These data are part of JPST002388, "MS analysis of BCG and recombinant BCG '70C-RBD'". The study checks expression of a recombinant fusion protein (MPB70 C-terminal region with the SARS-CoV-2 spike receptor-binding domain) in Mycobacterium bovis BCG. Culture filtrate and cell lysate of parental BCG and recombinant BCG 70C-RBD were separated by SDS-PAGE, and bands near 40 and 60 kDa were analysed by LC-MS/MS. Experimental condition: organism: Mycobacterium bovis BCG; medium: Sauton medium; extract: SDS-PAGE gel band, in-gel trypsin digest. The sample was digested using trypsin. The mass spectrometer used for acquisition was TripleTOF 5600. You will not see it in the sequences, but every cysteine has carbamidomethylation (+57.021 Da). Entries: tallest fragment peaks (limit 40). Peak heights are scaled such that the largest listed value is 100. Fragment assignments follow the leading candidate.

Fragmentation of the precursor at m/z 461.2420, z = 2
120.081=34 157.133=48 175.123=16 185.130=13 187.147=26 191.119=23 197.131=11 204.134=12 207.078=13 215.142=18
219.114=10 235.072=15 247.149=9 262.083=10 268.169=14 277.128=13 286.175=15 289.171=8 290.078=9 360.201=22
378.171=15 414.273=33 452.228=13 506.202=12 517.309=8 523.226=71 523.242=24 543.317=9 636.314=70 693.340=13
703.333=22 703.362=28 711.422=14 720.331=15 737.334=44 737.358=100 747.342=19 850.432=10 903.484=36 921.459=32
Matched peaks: 175.123 (y1 +R) | 289.171 (y2 +N) | 360.201 (y3 +A) | 523.226 (y4 +M[+31.9898]) | 636.314 (y5 +L) | 737.358 (y6 +T) | 850.432 (y7 +L) | 185.130 (b2 +AL) | 286.175 (b3 +T) | 747.342 (b7) | 506.202 (y4-17) | 720.331 (y6-17) | 268.169 (b3-18) | 157.133 (a2) | 452.228 (prec-18^2) | 187.147 (int LT-28) | 197.131 (int LT-18) | 207.078 (int M[+31.9898]A-28) | 215.142 (int LT) | 235.072 (int M[+31.9898]A) | 378.171 (int TLM[+31.9898])
Interpretation: ALTLM[+31.9898]ANR [90%]
Mods: dioxidation on M5
Formula: C37H68N12O13S
Share of listed intensity explained: 59%
Backbone bonds with an ion: 7 of 7